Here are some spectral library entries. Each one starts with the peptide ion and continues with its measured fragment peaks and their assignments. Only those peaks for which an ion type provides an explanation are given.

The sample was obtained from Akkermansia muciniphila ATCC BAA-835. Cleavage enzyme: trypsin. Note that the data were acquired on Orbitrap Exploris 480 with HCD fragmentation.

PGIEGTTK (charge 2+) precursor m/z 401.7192
BEGIN PEAKS
705.3771 | 1.00 "y7+"
155.0814 | 0.30 "b2+"
535.2719 | 0.25 "y5+"
648.3546 | 0.21 "y6+"
129.1021 | 0.17 "y1-H2O+"
406.2290 | 0.16 "y4+"
147.1126 | 0.13 "y1+"
687.3665 | 0.12 "y7-H2O+"
248.1604 | 0.10 "y2+"
397.2076 | 0.08 "b4+"
127.0864 | 0.08 "a2+"
268.1656 | 0.08 "b3+"
130.0860 | 0.07 "y1-NH3+"
392.7123 | 0.06 "prec-H2O++"
349.2098 | 0.03 "y3+"
388.2164 | 0.03 "y4-H2O+"
357.1768 | 0.03 "internal GIEG"
230.1497 | 0.03 "y2-H2O+"
240.1713 | 0.03 "a3+"
454.2314 | 0.02 "b5+"
630.3433 | 0.02 "y6-H2O+"
END PEAKS
Estimated confidence: 99%

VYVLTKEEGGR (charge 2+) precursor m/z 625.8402
BEGIN PEAKS
263.1387 | 1.00 "b2+"
776.3889 | 0.93 "y7+"
889.4733 | 0.87 "y8+"
235.1438 | 0.62 "a2+"
988.5410 | 0.57 "y9+"
494.7741 | 0.50 "y9++"
675.3412 | 0.40 "y6+"
136.0755 | 0.40 "Imm-Y"
362.2071 | 0.38 "b3+"
576.3062 | 0.30 "y10++"
547.2466 | 0.29 "y5+"
445.2407 | 0.27 "y8++"
418.2037 | 0.12 "y4+"
388.6978 | 0.11 "y7++"
289.1613 | 0.10 "y3+"
616.8352 | 0.09 "prec-H2O++"
185.1644 | 0.06 "internal VL-CO"
1151.6016 | 0.05 "y10+"
485.7698 | 0.05 "y9-H2O++"
230.1495 | 0.04 "internal TK"
213.1596 | 0.04 "internal VL"
475.2917 | 0.04 "b4+"
338.1760 | 0.04 "y6++"
759.3695 | 0.04 "y7-NH3+"
175.1188 | 0.04 "y1+"
376.2232 | 0.04 "internal YVL"
871.4656 | 0.03 "y8-H2O+"
758.3782 | 0.03 "y7-H2O+"
436.2359 | 0.03 "y8-H2O++"
314.2067 | 0.03 "internal VLT"
END PEAKS
Estimated confidence: 99%